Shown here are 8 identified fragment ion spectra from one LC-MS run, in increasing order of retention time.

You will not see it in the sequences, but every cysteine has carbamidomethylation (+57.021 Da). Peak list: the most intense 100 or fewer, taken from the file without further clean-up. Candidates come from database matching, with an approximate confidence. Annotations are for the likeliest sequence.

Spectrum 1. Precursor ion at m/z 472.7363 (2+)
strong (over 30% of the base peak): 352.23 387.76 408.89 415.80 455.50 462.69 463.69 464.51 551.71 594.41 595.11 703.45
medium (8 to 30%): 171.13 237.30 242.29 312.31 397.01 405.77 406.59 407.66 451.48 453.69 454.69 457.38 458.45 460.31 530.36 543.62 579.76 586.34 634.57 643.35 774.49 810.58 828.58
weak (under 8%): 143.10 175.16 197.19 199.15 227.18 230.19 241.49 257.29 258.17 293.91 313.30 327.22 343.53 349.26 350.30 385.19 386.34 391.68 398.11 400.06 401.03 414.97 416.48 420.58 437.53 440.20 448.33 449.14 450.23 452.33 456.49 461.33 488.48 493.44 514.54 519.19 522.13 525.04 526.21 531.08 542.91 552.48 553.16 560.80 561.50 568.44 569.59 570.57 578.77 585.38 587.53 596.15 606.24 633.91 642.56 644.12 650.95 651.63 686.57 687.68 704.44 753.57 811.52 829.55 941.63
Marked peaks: 175.16 -> y1 +R, 703.45 -> y6, 352.23 -> y6^2+, 774.49 -> y7 +A, 387.76 -> y7^2+, 171.13 -> b2 +VA, 242.29 -> b3 +A, 704.44 -> y6 M+1
Ranked matches:
* VAAPGENMR - 90%
Residues whose order the peaks leave open: V1-A2, P4-M8

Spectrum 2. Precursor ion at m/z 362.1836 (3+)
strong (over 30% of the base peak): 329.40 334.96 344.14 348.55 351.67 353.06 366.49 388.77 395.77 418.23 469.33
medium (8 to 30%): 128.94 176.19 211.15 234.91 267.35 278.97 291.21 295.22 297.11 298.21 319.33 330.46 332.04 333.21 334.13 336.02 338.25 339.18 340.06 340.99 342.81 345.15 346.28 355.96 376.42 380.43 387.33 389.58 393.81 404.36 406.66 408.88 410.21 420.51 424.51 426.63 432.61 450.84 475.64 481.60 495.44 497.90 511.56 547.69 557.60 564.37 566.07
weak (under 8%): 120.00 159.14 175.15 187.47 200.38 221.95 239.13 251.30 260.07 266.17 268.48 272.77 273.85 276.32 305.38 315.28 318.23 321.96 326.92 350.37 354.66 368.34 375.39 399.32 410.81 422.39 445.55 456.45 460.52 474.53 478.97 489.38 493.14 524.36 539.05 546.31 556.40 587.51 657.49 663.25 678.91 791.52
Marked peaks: 489.38 -> y4, 546.31 -> y5 +G, 338.25 -> y6^2+ +E, 395.77 -> y7^2+ +D, 469.33 -> y8^2+ +F, 295.22 -> b2 +FF, 410.21 -> b3 +D, 420.51 -> b7^2+
Ranked matches:
* FFDEGDKVK - 98%
Protein: Translation initiation factor IF-3 (infC, B5ZXR7); Residues whose order the peaks leave open: D6-K7, V8-K9

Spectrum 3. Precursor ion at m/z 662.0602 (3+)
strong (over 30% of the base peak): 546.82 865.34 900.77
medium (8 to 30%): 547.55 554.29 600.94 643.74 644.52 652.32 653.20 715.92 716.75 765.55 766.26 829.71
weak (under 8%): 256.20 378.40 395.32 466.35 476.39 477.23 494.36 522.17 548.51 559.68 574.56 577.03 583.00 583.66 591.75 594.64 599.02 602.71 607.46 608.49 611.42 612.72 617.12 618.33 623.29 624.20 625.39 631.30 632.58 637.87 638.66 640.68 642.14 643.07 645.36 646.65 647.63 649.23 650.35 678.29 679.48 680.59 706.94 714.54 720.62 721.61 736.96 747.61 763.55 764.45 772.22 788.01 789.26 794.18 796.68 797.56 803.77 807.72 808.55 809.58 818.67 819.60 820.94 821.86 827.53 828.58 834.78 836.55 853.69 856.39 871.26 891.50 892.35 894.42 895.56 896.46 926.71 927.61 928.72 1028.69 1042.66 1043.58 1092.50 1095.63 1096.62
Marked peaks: 649.23 -> y5, 819.60 -> y7 +VA, 715.92 -> y13^2+, 829.71 -> y15^2+ +QV, 865.34 -> y16^2+ +A, 900.77 -> y17^2+ +A, 600.94 -> y17^3+, 554.29 -> b6, 547.55 -> y15-H2O^3+
Ranked matches:
* ALAAQVVVDGKLVANPYKK - 99%
Residues whose order the peaks leave open: A1-L2, Q5-V6, V7-L12, V13-A14, N15-K19

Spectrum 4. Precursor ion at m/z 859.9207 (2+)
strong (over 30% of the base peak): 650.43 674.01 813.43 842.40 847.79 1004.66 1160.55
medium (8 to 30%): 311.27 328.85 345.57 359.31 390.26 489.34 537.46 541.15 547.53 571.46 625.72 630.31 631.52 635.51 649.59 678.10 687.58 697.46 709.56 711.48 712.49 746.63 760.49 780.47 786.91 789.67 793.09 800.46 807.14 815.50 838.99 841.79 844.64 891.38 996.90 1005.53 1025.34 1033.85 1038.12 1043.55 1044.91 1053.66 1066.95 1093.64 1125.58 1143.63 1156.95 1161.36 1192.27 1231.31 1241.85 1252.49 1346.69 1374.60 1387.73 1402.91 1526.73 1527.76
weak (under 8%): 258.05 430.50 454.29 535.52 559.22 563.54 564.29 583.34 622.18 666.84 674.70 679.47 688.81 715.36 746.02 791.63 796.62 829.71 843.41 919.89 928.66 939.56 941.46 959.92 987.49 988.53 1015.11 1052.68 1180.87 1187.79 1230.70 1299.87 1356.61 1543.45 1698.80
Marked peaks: 489.34 -> y5, 649.59 -> y6 +C, 1004.66 -> y9 +NQL, 1160.55 -> y11 +GV, 1346.69 -> y12 +W, 674.01 -> y12^2+, 709.56 -> y13^2+ +A, 559.22 -> b5, 715.36 -> b7 +GV, 829.71 -> b8 +N, 1230.70 -> b11 +QLC, 1374.60 -> b13 +GS, 631.52 -> y6-H2O, 987.49 -> y9-NH3, 1143.63 -> y11-NH3, 697.46 -> b7-H2O, 939.56 -> b9-H2O, 1052.68 -> b10-H2O, 1053.66 -> b10-NH3, 1356.61 -> b13-H2O, 1526.73 -> b15-H2O, 1527.76 -> b15-NH3, 687.58 -> a7, 988.53 -> y9-NH3 M+1, 1005.53 -> y9 M+1, 1161.36 -> y11 M+1
Ranked matches:
* EATAWGVNQLCGSGLR - 99%
Residues whose order the peaks leave open: E1-T3, G6-V7, Q9-L10, G12-S13, G14-R16

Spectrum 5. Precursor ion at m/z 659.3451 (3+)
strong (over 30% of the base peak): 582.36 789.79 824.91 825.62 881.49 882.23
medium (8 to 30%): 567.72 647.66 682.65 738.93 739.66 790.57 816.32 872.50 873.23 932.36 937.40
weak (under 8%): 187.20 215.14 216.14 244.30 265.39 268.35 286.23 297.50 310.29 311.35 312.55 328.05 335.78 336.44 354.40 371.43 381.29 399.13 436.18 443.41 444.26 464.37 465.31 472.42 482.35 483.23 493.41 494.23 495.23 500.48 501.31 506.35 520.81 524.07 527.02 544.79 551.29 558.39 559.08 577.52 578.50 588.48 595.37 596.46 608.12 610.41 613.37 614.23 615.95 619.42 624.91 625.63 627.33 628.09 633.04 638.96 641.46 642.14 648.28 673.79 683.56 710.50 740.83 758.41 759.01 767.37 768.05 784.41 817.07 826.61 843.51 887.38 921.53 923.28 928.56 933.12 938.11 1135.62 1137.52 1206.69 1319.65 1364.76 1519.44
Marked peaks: 244.30 -> y2 +PK, 443.41 -> y4 +AQ, 872.50 -> y7 +WKD, 567.72 -> y10^2+ +FGG, 624.91 -> y11^2+ +D, 682.65 -> y12^2+ +D, 738.93 -> y13^2+ +I, 789.79 -> y14^2+ +T, 824.91 -> y15^2+ +A, 881.49 -> y16^2+ +L, 932.36 -> y17^2+ +T, 215.14 -> b2 +LT, 399.13 -> b4 +LA, 500.48 -> b5 +T, 310.29 -> b3-H2O, 482.35 -> b5-H2O, 595.37 -> b6-H2O, 758.41 -> b14-H2O^2+, 582.36 -> y16-H2O^3+ or y16-NH3^3+, 816.32 -> y15-H2O^2+ or y15-NH3^2+, 444.26 -> y4 M+1, 483.23 -> b5-H2O M+1, 501.31 -> b5 M+1, 596.46 -> b6-H2O M+1
Ranked matches:
* LTLATIDDFGGWKDAQPK - 99%
Protein: Sulfate ABC transporter substrate-binding protein (E0H31_14060, A0A8G2MRP7); Residues whose order the peaks leave open: F9-G11, W12-D14, A15-Q16, P17-K18

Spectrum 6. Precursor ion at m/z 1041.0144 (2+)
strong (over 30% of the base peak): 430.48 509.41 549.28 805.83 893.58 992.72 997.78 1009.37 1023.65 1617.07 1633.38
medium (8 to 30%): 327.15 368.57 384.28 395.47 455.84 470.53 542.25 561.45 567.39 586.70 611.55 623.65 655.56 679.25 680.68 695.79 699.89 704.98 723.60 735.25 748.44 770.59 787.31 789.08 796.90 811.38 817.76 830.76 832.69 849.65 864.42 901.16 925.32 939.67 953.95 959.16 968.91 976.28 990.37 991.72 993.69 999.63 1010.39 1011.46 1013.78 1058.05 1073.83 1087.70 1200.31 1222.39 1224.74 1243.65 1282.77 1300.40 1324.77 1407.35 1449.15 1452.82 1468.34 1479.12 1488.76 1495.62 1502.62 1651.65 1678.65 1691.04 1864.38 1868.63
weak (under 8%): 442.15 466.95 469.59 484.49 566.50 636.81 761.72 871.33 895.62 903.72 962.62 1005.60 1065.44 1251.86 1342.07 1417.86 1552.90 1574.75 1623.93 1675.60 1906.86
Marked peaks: 430.48 -> y4, 586.70 -> y6 +GV, 830.76 -> y8 +LM, 1073.83 -> y10 +EN, 1243.65 -> y12 +AV, 680.68 -> b7, 1251.86 -> b13, 1552.90 -> b16 +LMG, 561.45 -> b6-H2O, 1623.93 -> a17
Ranked matches:
* GMGGLYTTGAVENLMGVPGTR - 99%
Protein: Uncharacterized protein (GGE66_006866, A0A7W6YVV6); Residues whose order the peaks leave open: G1-T7, T8-G9, A10-V11, E12-N13, L14-M15, P18-R21

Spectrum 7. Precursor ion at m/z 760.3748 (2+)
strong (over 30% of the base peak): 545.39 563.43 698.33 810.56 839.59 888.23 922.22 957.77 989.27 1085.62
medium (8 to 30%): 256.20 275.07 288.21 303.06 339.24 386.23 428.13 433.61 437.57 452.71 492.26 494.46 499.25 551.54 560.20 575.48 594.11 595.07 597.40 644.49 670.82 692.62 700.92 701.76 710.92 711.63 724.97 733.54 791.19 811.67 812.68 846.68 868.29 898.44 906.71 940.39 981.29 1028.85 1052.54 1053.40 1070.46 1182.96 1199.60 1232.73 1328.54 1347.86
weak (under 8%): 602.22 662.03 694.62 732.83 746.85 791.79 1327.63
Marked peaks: 303.06 -> y3 +GAR, 597.40 -> y5 +FF, 711.63 -> y6 +N, 810.56 -> y7 +V, 957.77 -> y8 +F, 1028.85 -> y9 +A, 1085.62 -> y10 +G, 1232.73 -> y11 +F, 1347.86 -> y12 +D, 288.21 -> b3 +TAD, 492.26 -> b5 +FG, 563.43 -> b6 +A, 1070.46 -> b10, 694.62 -> y6-NH3, 545.39 -> b6-H2O, 1052.54 -> b10-H2O, 1199.60 -> b11-H2O, 1327.63 -> b13-H2O, 811.67 -> y7 M+1
Ranked matches:
* TADFGAFVNFFGAR - 99%
Protein: Polyribonucleotide nucleotidyltransferase (pnp, B5ZW24); Residues whose order the peaks leave open: T1-A2, G12-R14

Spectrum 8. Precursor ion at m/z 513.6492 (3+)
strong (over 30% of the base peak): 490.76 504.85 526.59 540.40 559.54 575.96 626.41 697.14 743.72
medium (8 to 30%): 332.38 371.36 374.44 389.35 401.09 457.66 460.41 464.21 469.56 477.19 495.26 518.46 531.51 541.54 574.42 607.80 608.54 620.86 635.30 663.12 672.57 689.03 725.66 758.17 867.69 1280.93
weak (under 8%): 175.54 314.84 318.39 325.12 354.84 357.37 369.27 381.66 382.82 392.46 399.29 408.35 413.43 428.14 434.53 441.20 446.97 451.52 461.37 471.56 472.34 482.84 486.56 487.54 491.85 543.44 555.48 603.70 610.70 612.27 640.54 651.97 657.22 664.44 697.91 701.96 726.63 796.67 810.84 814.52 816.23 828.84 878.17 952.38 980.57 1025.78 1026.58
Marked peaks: 389.35 -> y3 +ELK, 460.41 -> y4 +A, 559.54 -> y5 +V, 672.57 -> y6 +I, 743.72 -> y7 +A, 814.52 -> y8 +A, 457.66 -> y9^2+ +V, 555.48 -> b5, 626.41 -> b6 +A, 725.66 -> b7 +V, 867.69 -> b9 +AA, 434.53 -> b9^2+, 490.76 -> b10^2+ +I, 540.40 -> b11^2+ +V, 575.96 -> b12^2+ +A, 640.54 -> b13^2+ +E, 697.14 -> b14^2+ +L, 371.36 -> y3-H2O, 608.54 -> b6-H2O, 531.51 -> b11-H2O^2+, 461.37 -> y4 M+1, 726.63 -> b7 M+1
Ranked matches:
* RGIDLAVAAIVAELK - 99%
Residues whose order the peaks leave open: R1-L5

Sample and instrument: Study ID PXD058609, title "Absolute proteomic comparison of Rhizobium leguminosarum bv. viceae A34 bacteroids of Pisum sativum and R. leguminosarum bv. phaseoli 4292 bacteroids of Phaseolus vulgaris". Sample details: material: root nodule bacteroids. Digestion: trypsin. Which instrument and fragmentation? LTQ Orbitrap and CID. Fragment m/z values are accurate only to about 0.5.